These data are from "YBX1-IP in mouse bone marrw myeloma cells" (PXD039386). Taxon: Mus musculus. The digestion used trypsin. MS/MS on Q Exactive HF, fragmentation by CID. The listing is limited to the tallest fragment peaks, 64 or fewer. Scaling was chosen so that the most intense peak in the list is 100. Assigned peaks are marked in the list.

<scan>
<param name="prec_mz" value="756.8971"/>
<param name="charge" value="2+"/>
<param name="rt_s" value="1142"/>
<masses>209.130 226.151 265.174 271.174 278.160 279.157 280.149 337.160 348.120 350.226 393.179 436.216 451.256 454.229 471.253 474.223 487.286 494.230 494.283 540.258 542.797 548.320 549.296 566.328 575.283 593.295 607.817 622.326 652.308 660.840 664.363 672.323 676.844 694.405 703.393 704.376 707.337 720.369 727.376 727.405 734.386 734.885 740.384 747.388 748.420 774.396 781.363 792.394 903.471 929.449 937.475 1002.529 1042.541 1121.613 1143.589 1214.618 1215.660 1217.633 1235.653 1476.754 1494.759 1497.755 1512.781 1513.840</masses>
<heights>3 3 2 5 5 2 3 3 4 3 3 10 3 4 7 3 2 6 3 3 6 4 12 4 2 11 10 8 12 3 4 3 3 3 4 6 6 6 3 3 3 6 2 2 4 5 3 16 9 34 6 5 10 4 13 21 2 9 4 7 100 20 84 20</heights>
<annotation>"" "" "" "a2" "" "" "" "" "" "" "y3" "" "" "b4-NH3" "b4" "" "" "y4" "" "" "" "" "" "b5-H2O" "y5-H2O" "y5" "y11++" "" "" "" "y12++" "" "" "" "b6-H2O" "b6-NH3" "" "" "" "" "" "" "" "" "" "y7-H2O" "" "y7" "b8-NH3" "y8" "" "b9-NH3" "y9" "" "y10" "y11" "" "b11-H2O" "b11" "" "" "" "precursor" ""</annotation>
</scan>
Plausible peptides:
  (cam)-QIATLHAQVTDMK	0.80
  something unlisted	0.20
Precursor neutral mass: 1511.780 Da